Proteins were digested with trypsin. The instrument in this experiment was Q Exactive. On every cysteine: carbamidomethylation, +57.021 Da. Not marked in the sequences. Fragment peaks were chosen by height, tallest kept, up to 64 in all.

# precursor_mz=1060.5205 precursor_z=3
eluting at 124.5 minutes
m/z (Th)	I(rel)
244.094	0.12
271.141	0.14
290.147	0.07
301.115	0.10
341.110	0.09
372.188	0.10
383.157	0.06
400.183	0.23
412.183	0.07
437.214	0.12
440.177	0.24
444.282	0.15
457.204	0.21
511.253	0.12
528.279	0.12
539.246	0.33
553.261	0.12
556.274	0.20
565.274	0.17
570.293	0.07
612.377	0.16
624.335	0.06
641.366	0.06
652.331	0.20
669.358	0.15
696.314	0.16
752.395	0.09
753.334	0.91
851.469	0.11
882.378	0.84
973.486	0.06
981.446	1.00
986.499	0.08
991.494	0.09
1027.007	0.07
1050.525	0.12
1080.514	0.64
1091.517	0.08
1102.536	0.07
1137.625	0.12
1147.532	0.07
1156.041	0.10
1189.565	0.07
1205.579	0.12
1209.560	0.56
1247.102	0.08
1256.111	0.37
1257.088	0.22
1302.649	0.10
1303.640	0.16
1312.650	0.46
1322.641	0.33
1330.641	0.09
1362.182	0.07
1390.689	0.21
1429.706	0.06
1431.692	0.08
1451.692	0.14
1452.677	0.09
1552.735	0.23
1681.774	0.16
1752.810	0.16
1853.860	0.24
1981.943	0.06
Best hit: VGNEGVITVEEAKTAETELEVVEGMQFDR
Certainty: high, 99%
Molecular formula: C135H219N35O51S | Intensity explained: 84% | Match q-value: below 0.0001 | Measured neutral mass: 3178.540 Da | Order not fixed by the main ion series: V1-N3, D28-R29
Annotated peaks: internal NE (244.094); b3 (271.141); y2 (290.147); internal GNE (301.115); a4 (372.188); b4-NH3 (383.157); b4 (400.183); y3 (437.214); b5-NH3 (440.177); b5 (457.204); a6 (528.279); b6-NH3 (539.246); b6 (556.274); y4 (565.274); a7 (641.366); b7-NH3 (652.331); b7 (669.358); y5 (696.314); b8-H2O (752.395); y6 (753.334); b9-H2O (851.469); y7 (882.378); y8 (981.446); y17++ (991.494); y18++ (1027.007); b20++ (1050.525); y9 (1080.514); y19++ (1091.517); y20-NH3++ (1147.532); y20++ (1156.041); y21++ (1205.579); y10 (1209.560); y22-H2O++ (1247.102); y22++ (1256.111); y23-H2O++ (1303.640); y23++ (1312.650); y11 (1322.641); y24++ (1362.182); y25++ (1390.689); y12 (1451.692); y13 (1552.735); y14 (1681.774); y15 (1752.810); y16 (1853.860); y17 (1981.943)